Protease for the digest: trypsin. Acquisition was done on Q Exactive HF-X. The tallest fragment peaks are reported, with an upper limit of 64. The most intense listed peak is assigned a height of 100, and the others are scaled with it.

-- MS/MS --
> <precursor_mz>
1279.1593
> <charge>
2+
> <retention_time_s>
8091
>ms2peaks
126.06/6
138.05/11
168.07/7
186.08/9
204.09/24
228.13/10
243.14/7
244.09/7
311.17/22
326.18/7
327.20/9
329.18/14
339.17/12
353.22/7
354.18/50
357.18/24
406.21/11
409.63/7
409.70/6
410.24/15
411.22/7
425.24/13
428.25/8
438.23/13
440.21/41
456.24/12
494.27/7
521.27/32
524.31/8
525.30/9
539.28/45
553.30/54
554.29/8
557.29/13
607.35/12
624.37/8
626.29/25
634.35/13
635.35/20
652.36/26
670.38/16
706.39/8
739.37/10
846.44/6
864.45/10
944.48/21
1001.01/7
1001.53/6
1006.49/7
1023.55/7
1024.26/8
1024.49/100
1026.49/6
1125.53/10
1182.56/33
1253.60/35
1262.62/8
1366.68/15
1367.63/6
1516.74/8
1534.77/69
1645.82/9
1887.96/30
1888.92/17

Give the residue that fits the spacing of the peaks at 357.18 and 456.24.
Gap 99.06: valine (V), residue mass 99.07.

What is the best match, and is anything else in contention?
EGGLVTLPGAQPAIAGTPGMIGYGMAK (very high, 99%)

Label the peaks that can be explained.
228.13: internal GGL
244.09: b3
327.20: internal GGLV
329.18: a4
339.17: b4-H2O
353.22: internal PAIA
354.18: internal PGAQ
357.18: b4
406.21: y4
410.24: internal QPAI
428.25: a5
438.23: b5-H2O
456.24: b5
539.28: b6-H2O
557.29: b6
626.29: y6
652.36: b7-H2O
670.38: b7
739.37: y7
944.48: y20 2+
1001.01: y21 2+
1023.55: b11
1024.49: y10
1125.53: y11
1182.56: y12
1253.60: y13
1366.68: y14
1516.74: y16-H2O
1534.77: y16
1645.82: y17-NH3
1887.96: y20